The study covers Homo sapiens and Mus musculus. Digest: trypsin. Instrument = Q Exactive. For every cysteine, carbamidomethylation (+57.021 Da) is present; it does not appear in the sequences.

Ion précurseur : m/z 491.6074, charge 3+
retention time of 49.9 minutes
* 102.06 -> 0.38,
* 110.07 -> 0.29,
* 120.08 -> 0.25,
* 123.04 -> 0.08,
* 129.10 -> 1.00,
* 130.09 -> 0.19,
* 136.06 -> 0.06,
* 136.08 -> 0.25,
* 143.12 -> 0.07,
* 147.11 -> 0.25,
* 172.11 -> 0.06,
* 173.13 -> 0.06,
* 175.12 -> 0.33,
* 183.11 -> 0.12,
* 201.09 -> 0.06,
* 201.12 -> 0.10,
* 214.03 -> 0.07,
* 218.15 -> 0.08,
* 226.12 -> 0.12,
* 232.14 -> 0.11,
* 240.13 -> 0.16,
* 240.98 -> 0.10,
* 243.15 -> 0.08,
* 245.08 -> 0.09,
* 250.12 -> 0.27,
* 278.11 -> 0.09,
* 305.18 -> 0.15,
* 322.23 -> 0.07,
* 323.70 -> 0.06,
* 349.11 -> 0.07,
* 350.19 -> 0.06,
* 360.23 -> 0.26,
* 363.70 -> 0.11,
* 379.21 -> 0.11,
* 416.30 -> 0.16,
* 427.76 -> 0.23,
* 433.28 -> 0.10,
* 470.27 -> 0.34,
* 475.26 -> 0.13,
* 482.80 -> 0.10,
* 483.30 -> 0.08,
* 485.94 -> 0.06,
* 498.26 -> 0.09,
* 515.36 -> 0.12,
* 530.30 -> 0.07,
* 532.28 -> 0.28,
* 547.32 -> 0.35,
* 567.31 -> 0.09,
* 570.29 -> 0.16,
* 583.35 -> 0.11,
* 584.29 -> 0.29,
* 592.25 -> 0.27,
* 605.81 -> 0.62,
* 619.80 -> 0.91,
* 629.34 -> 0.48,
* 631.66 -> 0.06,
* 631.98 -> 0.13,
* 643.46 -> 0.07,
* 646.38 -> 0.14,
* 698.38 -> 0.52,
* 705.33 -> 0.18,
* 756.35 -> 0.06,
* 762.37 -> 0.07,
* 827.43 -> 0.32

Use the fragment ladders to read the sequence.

Precursor (3+) at m/z 491.6074: neutral mass 1471.800 Da.

From a start of water plus a proton (19.018), the y ions read from the C-terminal end:
y1 147.11: +128.09 = K
y2 218.15: +71.04 = A
y3 305.18: +87.03 = S
y4 433.28: +128.10 = K
y5 547.32: +114.04 = N
y6 646.38: +99.06 = V
Subtracting the last y ion from MH+: 826.43 = a gap (residues unknown)

The b-ion series, read from the N-terminus, with a start of 1.007 (one proton):
b 470.27: +469.26 = a gap (residues unknown)
b 583.35: +113.08 = L/I
b 698.38: +115.03 = D
b 827.43: +129.05 = E

Together the steps give <gap 469.26>LDEVNKSAK, with each open stretch written as its mass. Any L could be I.

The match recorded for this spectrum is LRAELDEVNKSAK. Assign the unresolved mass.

LRAE accounts for the 469.26 gap (calc. 469.265).
Whole peptide: calculated 1471.799 Da, measured 1471.800.

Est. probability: 99%
Assigned peaks: 147.11 [y(1)], 218.15 [y(2)], 305.18 [y(3)], 433.28 [y(4)], 547.32 [y(5)], 646.38 [y(6)], 323.70 [y(6)++], 470.27 [b(4)], 583.35 [b(5)], 698.38 [b(6)], 827.43 [b(7)], 129.10 [y(1)-H2O], 130.09 [y(1)-NH3], 201.12 [y(2)-NH3], 530.30 [y(5)-NH3], 379.21 [y(7)-H2O++], 102.06 [immonium E]